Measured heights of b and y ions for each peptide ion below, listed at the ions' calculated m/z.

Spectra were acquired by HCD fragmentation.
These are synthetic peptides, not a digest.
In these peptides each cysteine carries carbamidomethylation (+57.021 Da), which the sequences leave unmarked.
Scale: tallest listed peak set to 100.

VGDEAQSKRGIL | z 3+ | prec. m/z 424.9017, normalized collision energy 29
132.102,1 "y1"
157.097,4 "b2"
401.251,2 "y7++"
436.769,9 "y8++"
458.309,3 "y4"
501.291,16 "y9++"
558.804,17 "y10++"
586.404,3 "y5"
587.315,100 "y11++"
673.436,11 "y6"
801.494,8 "y7"
872.531,4 "y8"

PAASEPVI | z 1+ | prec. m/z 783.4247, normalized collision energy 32
169.097,42 "b2"
231.170,14 "y2"
240.134,85 "b3"
327.166,36 "b4"
328.223,85 "y3"
456.209,100 "b5"
457.266,7 "y4"
553.262,27 "b6"
652.330,20 "b7"

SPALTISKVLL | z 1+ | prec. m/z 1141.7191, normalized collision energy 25
369.213,3 "b4"
470.261,7 "b5"
472.349,4 "y4"
559.381,8 "y5"
583.345,12 "b6"
670.377,10 "b7"
672.465,3 "y6"
773.513,4 "y7"
798.472,28 "b8"
897.540,100 "b9"
1010.624,70 "b10"

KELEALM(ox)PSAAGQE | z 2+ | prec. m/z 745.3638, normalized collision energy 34
148.060,27 "y1"
258.145,13 "b2"
276.119,26 "y2"
333.140,25 "y3"
371.229,19 "b3"
404.178,17 "y4"
416.218,34 "b7++"
475.215,10 "y5"
500.271,18 "b4"
508.260,10 "b9++"
543.779,7 "b10++"
562.247,5 "y6"
571.309,25 "b5"
579.297,3 "b11++"
659.299,100 "y7"
684.393,56 "b6"
806.335,7 "y8"
831.428,82 "b7"
1015.513,6 "b9"
1086.550,21 "b10"
1157.587,11 "b11"
1214.609,10 "b12"

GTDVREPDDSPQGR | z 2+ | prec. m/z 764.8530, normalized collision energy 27
175.119,1 "y1"
457.252,2 "y4"
529.273,2 "b5"
544.284,55 "y5"
578.771,3 "y10++"
628.305,100 "y11++"
658.315,4 "b6"
659.311,16 "y6"
677.797,1 "b13++"
685.818,2 "y12++"
870.395,14 "b8"
871.390,13 "y8"
985.422,40 "b9"
1000.433,3 "y9"
1072.454,3 "b10"
1354.587,1 "b13"

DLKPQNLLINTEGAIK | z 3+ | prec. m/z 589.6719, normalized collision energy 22
147.113,6 "y1"
229.118,10 "b2"
260.197,3 "y2"
309.676,1 "y6++"
331.234,1 "y3"
348.687,27 "b6++"
357.213,5 "b3"
366.698,7 "y7++"
388.255,7 "y4"
405.229,100 "b7++"
423.240,35 "y8++"
461.771,64 "b8++"
479.782,10 "y9++"
517.298,11 "y5"
518.313,18 "b9++"
536.324,3 "y10++"
575.335,3 "b10++"
582.325,5 "b5"
618.346,23 "y6"
625.859,5 "b11++"
696.367,51 "b6"
705.901,5 "y13++"
732.389,99 "y7"
754.409,2 "b14++"
769.949,13 "y14++"
809.452,61 "b7"
845.473,98 "y8"
922.536,43 "b8"
958.557,28 "y9"
1035.620,4 "b9"

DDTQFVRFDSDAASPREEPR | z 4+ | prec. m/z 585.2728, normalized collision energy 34
175.119,20 "y1"
231.061,22 "b2"
272.172,100 "y2"
332.109,4 "b3"
392.209,3 "y6++"
401.214,3 "y3"
435.725,3 "y7++"
460.167,1 "b4"
471.244,5 "y8++"
506.762,52 "y9++"
530.257,2 "y4"
544.929,19 "y14+++"
564.276,8 "y10++"
577.952,32 "y15+++"
607.792,20 "y11++"
626.975,70 "y16+++"
665.305,9 "y12++"
669.661,43 "y17+++"
686.358,2 "y5"
703.343,35 "y18+++"
738.839,10 "y13++"
741.686,4 "y19+++"
904.914,2 "b16++"

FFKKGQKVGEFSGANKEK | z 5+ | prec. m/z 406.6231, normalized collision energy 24
147.113,29 "y1"
202.629,6 "y3++"
259.650,12 "y4++"
276.155,18 "y2"
294.156,12 "y8+++"
295.144,12 "b2"
323.680,47 "y6++"
367.196,100 "y7++"
383.885,18 "b10+++"
404.250,35 "y3"
432.758,12 "b7++"
432.908,29 "b11+++"
440.730,47 "y8++"
461.919,18 "b12+++"
480.926,53 "b13+++"
493.591,29 "y14+++"
504.605,24 "b14+++"
518.293,47 "y4"
533.762,29 "y10++"
536.290,35 "y15+++"
575.324,35 "b10++"
578.988,12 "y16+++"
583.296,18 "y11++"
589.330,12 "y5"
646.352,18 "y6"
647.344,24 "y12++"
648.859,12 "b11++"
720.885,29 "b13++"
733.384,18 "y7"
756.404,12 "b14++"

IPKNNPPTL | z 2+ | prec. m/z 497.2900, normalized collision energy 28
132.102,7 "y1"
211.144,4 "b2"
233.150,8 "y2"
330.202,10 "y3"
332.692,3 "b6++"
381.219,5 "b7++"
427.255,28 "y4"
431.743,28 "b8++"
440.748,100 "y8++"
541.298,1 "y5"
567.325,14 "b5"
655.341,1 "y6"
664.378,8 "b6"
783.436,13 "y7"
862.478,6 "b8"
880.489,40 "y8"

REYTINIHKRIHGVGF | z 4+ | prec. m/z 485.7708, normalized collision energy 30
166.086,70 "y1"
223.108,38 "y2"
275.635,2 "b4++"
286.151,8 "b2"
449.214,16 "b3"
464.274,2 "y12+++"
516.257,2 "y5"
521.295,10 "b12+++"
525.801,16 "y9++"
540.302,39 "b13+++"
550.262,48 "b4"
573.325,56 "b14+++"
582.343,9 "y10++"
592.332,100 "b15+++"
639.365,42 "y11++"
656.368,2 "b10++"
663.346,7 "b5"
695.907,7 "y12++"
746.431,1 "y13++"
777.389,8 "b6"
785.442,2 "y7"
809.950,3 "b13++"
890.473,4 "b7"
913.537,3 "y8"
1050.596,1 "y9"

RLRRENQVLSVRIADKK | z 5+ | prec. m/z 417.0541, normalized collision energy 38
147.113,81 "y1"
194.803,6 "b4+++"
213.650,6 "b3++"
237.817,24 "b5+++"
270.192,6 "b2"
275.208,42 "y2"
275.832,36 "b6+++"
291.701,25 "b4++"
318.518,76 "b7+++"
351.541,27 "b8+++"
356.222,9 "b5++"
389.235,19 "b9+++"
413.244,100 "b6++"
418.246,16 "b10+++"
426.294,3 "b3"
451.269,7 "b11+++"
458.782,6 "y8++"
477.273,57 "b7++"
503.302,21 "b12+++"
515.324,4 "y9++"
526.807,19 "b8++"
540.997,7 "b13+++"
564.676,4 "b14+++"
574.356,7 "y5"
583.349,16 "b9++"
603.018,27 "b15+++"
626.865,4 "b10++"
676.399,9 "b11++"
916.557,4 "y8"

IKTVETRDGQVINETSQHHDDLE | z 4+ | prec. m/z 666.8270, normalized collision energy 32
148.060,100 "y1"
242.186,84 "b2"
261.145,27 "y2"
343.234,16 "b3"
490.707,6 "y8++"
541.231,12 "y9++"
564.804,32 "b10++"
571.345,3 "b5"
614.338,47 "b11++"
628.257,22 "y5"
662.774,6 "y11++"
670.880,13 "b12++"
698.654,12 "y18+++"
727.902,10 "b13++"
765.316,22 "y6"
774.691,8 "y20+++"
792.423,9 "b14++"
802.054,27 "b21+++"
808.374,34 "y21+++"
851.072,9 "y22+++"
886.463,7 "b16++"
893.375,7 "y7"
980.407,24 "y8"
1081.454,22 "y9"
1111.999,10 "y19++"
1128.601,5 "b10"
1161.533,5 "y20++"
1210.497,7 "y10"
1324.540,28 "y11"
1437.624,5 "y12"

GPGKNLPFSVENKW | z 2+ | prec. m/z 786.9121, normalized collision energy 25
155.081,10 "b2"
205.097,4 "y1"
212.103,5 "b3"
333.192,27 "y2"
340.198,34 "b4"
447.235,27 "y3"
449.743,2 "b9++"
454.241,18 "b5"
499.277,1 "b10++"
563.798,4 "b11++"
567.325,100 "b6"
576.278,24 "y4"
620.820,7 "b12++"
664.378,7 "b7"
675.346,10 "y5"
681.364,9 "y11++"
684.867,71 "b13++"
709.875,13 "y12++"
758.401,9 "y13++"
762.378,16 "y6"
811.446,18 "b8"
898.478,12 "b9"
909.446,5 "y7"
997.547,27 "b10"
1006.499,75 "y8"
1119.583,12 "y9"
1126.589,23 "b11"
1233.626,21 "y10"
1240.632,16 "b12"
1418.743,3 "y12"

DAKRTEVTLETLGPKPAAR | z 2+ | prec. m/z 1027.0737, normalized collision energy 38
175.119,55 "y1"
246.156,7 "y2"
414.246,36 "y4"
471.267,16 "b4"
572.315,7 "b5"
639.394,14 "y6"
696.415,25 "y7"
701.358,20 "b6"
800.426,6 "b7"
809.499,11 "y8"
869.994,11 "y16++"
910.547,30 "y9"
934.042,8 "y17++"
969.560,100 "y18++"
1039.589,17 "y10"
1143.600,11 "b10"
1152.674,18 "y11"
1244.648,6 "b11"
1253.721,20 "y12"
1352.790,12 "y13"
1414.754,7 "b13"